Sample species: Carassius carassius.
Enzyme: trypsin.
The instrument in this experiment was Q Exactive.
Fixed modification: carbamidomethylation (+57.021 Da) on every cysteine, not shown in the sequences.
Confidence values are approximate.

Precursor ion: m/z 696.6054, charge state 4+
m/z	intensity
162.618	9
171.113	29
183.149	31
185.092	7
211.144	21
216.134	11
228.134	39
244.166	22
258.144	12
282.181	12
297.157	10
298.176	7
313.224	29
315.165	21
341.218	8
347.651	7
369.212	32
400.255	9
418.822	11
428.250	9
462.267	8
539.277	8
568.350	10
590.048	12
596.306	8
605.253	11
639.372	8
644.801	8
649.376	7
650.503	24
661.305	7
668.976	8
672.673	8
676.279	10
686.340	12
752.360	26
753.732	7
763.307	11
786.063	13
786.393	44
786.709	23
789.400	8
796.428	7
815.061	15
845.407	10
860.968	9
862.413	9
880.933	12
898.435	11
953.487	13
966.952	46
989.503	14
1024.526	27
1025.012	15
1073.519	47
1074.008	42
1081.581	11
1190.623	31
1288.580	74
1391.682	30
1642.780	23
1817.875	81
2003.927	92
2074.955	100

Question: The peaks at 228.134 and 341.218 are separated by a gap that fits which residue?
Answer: It works out to 113.084, which fits leucine or isoleucine (L/I) (residue mass 113.084).

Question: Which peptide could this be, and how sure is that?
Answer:
1) GLGISPLAAADGASVSKPEISVSAHGS(ph)PK | fairly confident

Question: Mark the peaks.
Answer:
| m/z | ion |
|---|---|
| 244.166 | y2+ |
| 605.253 | y5+ |
| 676.279 | y6+ |
| 763.307 | y7+ |
| 1288.580 | y12+ |
| 644.801 | y12++ |
| 752.360 | y14++ |
| 845.407 | y16++ |
| 880.933 | y17++ |
| 1817.875 | y18+ |
| 966.952 | y19++ |
| 2003.927 | y20+ |
| 2074.955 | y21+ |
| 1073.519 | y22++ |
| 786.063 | y24+++ |
| 815.061 | y25+++ |
| 171.113 | b2+ |
| 228.134 | b3+ |
| 341.218 | b4+ |
| 428.250 | b5+ |
| 1190.623 | y12-H3PO4+ |
| 796.428 | y16-H3PO4++ |
| 953.487 | y20-H3PO4++ |
| 1024.526 | y22-H3PO4++ |
| 1081.581 | b24-NH3++ |
| 313.224 | a4+ |
| 400.255 | a5+ |
| 183.149 | int(PL-CO) |
| 185.092 | int(SP) |
| 211.144 | int(PL) |
| 216.134 | int(SK) |
| 258.144 | int(GIS) |
| 282.181 | int(PLA) |
| 298.176 | int(ISP) |
| 315.165 | int(GASV) |
| 369.212 | int(SPLA) |
| 539.277 | int(PLAAAD) |

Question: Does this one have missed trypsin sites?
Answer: Zero missed sites.